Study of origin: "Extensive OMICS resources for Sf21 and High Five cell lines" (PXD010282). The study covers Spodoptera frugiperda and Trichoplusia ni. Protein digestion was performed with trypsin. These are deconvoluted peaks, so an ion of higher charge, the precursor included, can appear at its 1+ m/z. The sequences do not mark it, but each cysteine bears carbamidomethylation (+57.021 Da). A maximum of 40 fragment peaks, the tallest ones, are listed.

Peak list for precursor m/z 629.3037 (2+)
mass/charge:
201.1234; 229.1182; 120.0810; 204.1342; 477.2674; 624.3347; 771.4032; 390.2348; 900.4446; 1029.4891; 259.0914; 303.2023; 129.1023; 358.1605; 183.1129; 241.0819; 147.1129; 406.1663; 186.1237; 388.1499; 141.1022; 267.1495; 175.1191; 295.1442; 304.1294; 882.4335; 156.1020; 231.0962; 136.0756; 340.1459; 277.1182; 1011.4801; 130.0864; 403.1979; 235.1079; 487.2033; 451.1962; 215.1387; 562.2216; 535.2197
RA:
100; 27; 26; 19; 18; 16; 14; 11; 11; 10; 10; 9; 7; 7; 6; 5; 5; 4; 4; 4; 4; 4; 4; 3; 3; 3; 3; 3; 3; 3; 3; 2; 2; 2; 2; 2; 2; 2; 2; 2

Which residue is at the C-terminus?
K (lysine).

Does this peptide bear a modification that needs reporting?
No, nothing to report.

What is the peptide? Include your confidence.
DLEEFFSSVGK (99%)

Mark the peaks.
120.0810,immonium F
129.1023,y1-H2O+
130.0864,y1-NH3+
147.1129,y1+
186.1237,y2-H2O+
201.1234,a2+
204.1342,y2+
229.1182,b2+
231.0962,EE-CO internal
235.1079,FS internal
241.0819,EE-H2O internal
259.0914,EE internal
267.1495,FF-CO internal
277.1182,EF internal
295.1442,FF internal
303.2023,y3+
358.1605,b3+
390.2348,y4+
477.2674,y5+
487.2033,b4+
624.3347,y6+
771.4032,y7+
882.4335,y8-H2O+
900.4446,y8+
1011.4801,y9-H2O+
1029.4891,y9+

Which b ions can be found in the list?
b2, b3 and b4.